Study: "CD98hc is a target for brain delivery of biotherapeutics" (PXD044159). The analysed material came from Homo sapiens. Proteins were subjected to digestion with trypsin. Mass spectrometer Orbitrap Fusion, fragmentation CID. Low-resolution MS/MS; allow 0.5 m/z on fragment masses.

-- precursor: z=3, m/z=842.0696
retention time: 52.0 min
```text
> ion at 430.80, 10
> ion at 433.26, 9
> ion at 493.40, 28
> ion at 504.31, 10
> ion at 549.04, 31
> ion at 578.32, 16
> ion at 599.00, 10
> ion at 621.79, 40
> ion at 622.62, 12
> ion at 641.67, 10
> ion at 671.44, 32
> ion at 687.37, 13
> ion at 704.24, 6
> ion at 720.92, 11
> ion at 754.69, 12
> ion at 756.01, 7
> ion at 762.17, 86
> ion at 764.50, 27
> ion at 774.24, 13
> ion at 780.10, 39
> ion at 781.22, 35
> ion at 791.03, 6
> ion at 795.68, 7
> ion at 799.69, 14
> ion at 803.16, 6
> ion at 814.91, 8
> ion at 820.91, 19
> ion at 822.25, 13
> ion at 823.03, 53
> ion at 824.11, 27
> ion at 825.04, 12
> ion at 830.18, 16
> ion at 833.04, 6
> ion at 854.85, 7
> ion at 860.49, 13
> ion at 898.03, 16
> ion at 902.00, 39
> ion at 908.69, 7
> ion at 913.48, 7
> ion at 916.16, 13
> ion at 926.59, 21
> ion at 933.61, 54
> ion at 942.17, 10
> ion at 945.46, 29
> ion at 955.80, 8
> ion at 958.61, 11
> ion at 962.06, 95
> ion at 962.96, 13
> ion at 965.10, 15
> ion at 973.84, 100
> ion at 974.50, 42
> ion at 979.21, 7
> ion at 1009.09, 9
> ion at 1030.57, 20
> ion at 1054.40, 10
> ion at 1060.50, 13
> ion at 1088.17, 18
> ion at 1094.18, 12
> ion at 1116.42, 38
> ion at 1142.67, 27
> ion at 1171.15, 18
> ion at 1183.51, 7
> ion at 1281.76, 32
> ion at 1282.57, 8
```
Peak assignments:
- 433.26: y2 +GK[+229.1629]
- 913.48: y6
- 621.79: y9^2+ +SNQ
- 671.44: y10^2+ +V
- 720.92: y11^2+ +V
- 764.50: y12^2+ +S
- 902.00: y15^2+ +GM[+15.9949]A
- 945.46: y16^2+ +S
- 973.84: y17^2+ +G
- 1030.57: y18^2+ +L
- 1088.17: y19^2+ +D
- 780.10: y20^3+ +Y
- 578.32: b5
- 926.59: b9
- 1183.51: b12 +ASV
- 641.67: b13^2+ +V
- 791.03: y13-18^2+
- 704.24: b7-18
What it could be:
1. VSYDLGSGM[+15.9949]ASVVSNQNHNDGK[+229.1629] - 99%
Mass error: +0.3 ppm; Protein match: Laminin subunit alpha-2 (LAMA2, P24043); Position in protein: 2400-2421; Measured neutral mass: 2523.187 Da; Order taken from the database: V1-S2, G8-M9, S14-Q16, N17-D20, G21-K22